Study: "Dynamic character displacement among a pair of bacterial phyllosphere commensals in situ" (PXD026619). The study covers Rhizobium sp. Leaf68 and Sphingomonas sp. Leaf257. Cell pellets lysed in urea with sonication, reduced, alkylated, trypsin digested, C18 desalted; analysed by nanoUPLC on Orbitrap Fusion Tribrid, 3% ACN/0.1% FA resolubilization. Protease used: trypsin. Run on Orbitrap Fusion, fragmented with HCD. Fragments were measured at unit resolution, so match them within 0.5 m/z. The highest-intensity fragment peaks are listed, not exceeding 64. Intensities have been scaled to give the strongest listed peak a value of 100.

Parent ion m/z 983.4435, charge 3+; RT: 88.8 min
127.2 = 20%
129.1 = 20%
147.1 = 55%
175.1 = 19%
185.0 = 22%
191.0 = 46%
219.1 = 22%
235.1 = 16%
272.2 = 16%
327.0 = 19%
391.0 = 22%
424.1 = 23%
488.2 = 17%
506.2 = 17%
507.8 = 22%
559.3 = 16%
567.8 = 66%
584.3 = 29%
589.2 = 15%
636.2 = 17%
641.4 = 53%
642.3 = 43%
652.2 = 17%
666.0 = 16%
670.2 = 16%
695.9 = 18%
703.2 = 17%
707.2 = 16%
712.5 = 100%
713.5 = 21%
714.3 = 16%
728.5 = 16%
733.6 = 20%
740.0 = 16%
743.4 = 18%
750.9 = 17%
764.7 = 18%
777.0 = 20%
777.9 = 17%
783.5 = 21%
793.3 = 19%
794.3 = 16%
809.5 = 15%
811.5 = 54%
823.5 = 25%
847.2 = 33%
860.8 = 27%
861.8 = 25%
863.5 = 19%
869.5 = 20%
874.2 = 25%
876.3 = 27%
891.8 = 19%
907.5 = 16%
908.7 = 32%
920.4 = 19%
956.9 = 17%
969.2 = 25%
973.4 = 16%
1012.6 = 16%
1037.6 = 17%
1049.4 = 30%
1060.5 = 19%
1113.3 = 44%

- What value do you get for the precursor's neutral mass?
  Take the m/z, subtract 1.00728, multiply what remains by 3, and you get 2947.309 Da.

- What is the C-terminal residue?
  Arginine (R).

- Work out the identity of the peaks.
  175.1 = y1, 584.3 = y6, 641.4 = y7, 712.5 = y8, 811.5 = y9, 847.2 = y17++, 969.2 = y19++, 1049.4 = y20++, 1113.3 = y22++, 219.1 = b2, 506.2 = b5, 783.5 = b15++, 863.5 = b16++, 488.2 = b5-H2O, 1060.5 = b20-H2O++, 191.0 = a2, 713.5 = y8 isotope

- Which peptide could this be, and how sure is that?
  M(ox)AGDDFAGAC(cam)PFHGDC(cam)LEGLVAGPGIAAR (99%)

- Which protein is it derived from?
  fructokinase (N4G62_02125, A0ABU5LLL9, Sphingomonas sanguinis), residues 169 to 197.